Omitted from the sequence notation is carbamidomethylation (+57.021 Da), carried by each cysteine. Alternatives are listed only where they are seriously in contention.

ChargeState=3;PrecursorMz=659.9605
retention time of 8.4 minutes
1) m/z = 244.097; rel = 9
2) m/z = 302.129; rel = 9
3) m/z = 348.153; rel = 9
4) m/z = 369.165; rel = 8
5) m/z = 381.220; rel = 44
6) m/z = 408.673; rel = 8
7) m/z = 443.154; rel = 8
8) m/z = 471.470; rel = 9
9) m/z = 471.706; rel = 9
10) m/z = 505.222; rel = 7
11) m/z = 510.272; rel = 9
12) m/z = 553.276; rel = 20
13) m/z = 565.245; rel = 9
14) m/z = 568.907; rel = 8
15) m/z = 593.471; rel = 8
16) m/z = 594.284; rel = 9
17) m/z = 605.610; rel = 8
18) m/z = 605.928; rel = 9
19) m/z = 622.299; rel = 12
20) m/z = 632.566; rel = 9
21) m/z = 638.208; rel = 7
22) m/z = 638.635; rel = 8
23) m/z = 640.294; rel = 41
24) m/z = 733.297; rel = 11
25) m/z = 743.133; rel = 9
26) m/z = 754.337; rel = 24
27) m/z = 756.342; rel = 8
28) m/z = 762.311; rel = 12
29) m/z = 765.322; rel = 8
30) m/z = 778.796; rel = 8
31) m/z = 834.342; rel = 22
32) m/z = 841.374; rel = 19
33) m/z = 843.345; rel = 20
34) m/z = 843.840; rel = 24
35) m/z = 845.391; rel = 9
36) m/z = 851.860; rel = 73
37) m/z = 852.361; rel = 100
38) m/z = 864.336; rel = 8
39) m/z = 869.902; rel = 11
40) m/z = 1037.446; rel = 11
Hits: {"FKPGESFGGETSNSGDPHK": "90%"}
PTMs: none | Elemental formula: C85H124N24O31 | Theoretical neutral mass: 1976.8864 Da | Precursor mass error: -13.5 ppm | Bonds covered: 7 of 18
Peaks accounted for:
369.165 y7-NH3++
381.220 y3
471.706 y9++
553.276 y5
622.299 y6-H2O
640.294 y6
733.297 b15-NH3++
754.337 y7
841.374 y8
843.345 y17-NH3++
843.840 y17-NH3++ iso1
851.860 y17++
852.361 y17++ iso1

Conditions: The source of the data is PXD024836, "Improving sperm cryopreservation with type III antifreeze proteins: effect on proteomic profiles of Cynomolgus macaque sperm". The protease used was trypsin. Mass spectrometer: timsTOF Pro.